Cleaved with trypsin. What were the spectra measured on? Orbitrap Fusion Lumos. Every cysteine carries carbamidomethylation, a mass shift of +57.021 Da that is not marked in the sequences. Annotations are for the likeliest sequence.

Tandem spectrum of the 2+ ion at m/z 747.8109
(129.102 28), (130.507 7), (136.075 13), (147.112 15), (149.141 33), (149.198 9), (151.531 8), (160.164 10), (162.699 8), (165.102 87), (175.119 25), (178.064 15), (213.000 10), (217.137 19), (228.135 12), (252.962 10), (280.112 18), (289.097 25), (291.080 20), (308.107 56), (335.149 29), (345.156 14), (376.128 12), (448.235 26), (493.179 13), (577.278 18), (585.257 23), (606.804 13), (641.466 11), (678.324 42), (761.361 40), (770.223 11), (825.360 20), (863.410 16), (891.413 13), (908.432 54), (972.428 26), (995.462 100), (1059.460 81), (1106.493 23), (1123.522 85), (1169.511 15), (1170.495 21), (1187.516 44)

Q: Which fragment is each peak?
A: 995.462 is y8-CH4SO, 1123.522 is y9-CH4SO, 1059.460 is y8, 308.107 is b2, 908.432 is y7-CH4SO, 1187.516 is y9, 678.324 is y5, 761.361 is y6-CH4SO, 335.149 is y2, 972.428 is y7, 448.235 is y3, 175.119 is y1, 585.257 is y9-H2O++, 1170.495 is y9-NH3, 825.360 is y6, 577.278 is y4, 280.112 is a2, 1169.511 is y9-H2O, 376.128 is internal CQS

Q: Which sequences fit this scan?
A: FCQSFM[Oxidation]TELCR
Reliability: high

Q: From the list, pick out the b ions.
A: b2.

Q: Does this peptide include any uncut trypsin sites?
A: It has none.